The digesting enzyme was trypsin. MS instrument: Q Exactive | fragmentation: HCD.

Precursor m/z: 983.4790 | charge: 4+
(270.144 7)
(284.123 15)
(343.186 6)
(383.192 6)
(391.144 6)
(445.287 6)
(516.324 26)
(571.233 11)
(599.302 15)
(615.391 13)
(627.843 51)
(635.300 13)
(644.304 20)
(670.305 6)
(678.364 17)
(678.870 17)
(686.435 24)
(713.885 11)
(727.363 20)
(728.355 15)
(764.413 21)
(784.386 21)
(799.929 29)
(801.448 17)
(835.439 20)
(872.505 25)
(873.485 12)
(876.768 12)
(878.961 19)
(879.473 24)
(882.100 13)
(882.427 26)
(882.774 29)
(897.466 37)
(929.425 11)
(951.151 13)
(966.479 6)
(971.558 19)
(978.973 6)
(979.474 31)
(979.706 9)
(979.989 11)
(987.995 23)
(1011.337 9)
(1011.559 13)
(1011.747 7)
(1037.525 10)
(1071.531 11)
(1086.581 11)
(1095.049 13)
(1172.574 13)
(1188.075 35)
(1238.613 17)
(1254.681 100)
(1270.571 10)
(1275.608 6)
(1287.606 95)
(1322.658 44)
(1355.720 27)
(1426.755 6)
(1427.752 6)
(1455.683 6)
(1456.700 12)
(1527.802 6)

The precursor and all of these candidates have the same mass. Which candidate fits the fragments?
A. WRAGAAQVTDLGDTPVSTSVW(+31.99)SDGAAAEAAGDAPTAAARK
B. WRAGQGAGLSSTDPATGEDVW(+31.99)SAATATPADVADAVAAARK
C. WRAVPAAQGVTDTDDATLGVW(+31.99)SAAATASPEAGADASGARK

WRAGQGAGLSSTDPATGEDVW(+31.99)SAATATPADVADAVAAARK, listed as B. The matched b and y ions number 3 for A, 39 for B and 3 for C.

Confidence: strong, 90%
Identified fragments: 270.144 is int(PAT) | 284.123 is int(DPA) | 343.186 is b2 | 383.192 is int(PADV) | 391.144 is int(SSTD) | 445.287 is y4 | 516.324 is y5 | 571.233 is int(PATGED) | 599.302 is b5 | 615.391 is y6 | 627.843 is y13++ | 635.300 is b13-H2O++ | 644.304 is b13++ | 678.364 is y14++ | 678.870 is y14++ isotope | 686.435 is y7 | 713.885 is y15++ | 727.363 is b7 | 728.355 is b15++ | 764.413 is y16++ | 784.386 is b8 | 799.929 is y17++ | 801.448 is y8 | 835.439 is y18++ | 872.505 is y9 | 878.961 is y19++ | 879.473 is b9-H2O | 882.100 is y27+++ | 882.427 is y27+++ isotope | 897.466 is b9 | 929.425 is b19++ | 966.479 is b10-H2O | 971.558 is y10 | 978.973 is b20++ | 979.474 is y20-NH3++ | 987.995 is y20++ | 1037.525 is y21++ | 1071.531 is b11 | 1086.581 is y11 | 1095.049 is y22++ | 1172.574 is b12 | 1188.075 is y24++ | 1238.613 is y25++ | 1254.681 is y13 | 1270.571 is b13-NH3 | 1287.606 is b13 | 1322.658 is y27++ | 1355.720 is y14 | 1426.755 is y15 | 1427.752 is y15 isotope | 1455.683 is b15 | 1527.802 is y16